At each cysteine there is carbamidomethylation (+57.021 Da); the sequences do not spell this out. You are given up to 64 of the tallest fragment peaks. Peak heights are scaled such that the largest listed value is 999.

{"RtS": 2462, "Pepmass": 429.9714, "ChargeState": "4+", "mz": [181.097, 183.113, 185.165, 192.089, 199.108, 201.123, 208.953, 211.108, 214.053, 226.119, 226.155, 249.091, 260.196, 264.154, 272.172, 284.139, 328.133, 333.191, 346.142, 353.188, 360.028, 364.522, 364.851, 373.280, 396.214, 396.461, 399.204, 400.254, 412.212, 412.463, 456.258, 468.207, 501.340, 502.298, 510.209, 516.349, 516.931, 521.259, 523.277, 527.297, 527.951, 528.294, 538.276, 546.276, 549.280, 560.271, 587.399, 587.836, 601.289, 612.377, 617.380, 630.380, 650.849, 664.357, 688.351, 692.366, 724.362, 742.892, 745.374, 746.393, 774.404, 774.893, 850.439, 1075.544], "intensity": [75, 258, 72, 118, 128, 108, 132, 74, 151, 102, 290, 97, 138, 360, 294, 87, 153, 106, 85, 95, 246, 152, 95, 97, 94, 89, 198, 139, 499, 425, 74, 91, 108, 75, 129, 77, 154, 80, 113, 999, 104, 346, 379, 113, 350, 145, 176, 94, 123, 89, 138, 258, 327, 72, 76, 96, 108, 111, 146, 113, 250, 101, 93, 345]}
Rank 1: APTM[+15.9949]PKPQWHPPWK
Certainty: 99%
Competing matches: none
Molecular formula: C82H117N21O18S | Mass error: -2.4 ppm | Protein's organism: Homo sapiens | Precursor neutral mass: 1715.856 Da
Ions assigned: 527.297 y(4), 412.212 y(13) 4+, 412.463 y(13) 4+ isotope, 538.276 y(8) 2+, 264.154 y(4) 2+, 549.280 y(13) 3+, 1075.544 y(8), 650.849 y(10) 2+, 774.404 internal PKPQWH, 516.931 y(12) 3+, 328.133 internal PTM[+15.9949]-H2O, 742.892 y(12)-CH4SO 2+, 724.362 y(11) 2+, 333.191 y(2), 774.893 y(12) 2+, 692.366 y(11)-CH4SO 2+, 850.439 y(6), 346.142 internal PTM[+15.9949], 664.357 y(5)

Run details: Biological source: Homo sapiens. Experimental condition: material: exosomes (extracellular vesicles) from AML blasts; clinical group: acute myeloid leukemia; method: LC-MS/MS, Q Exactive. Digestion enzyme: trypsin. MS2 fragmentation method: HCD.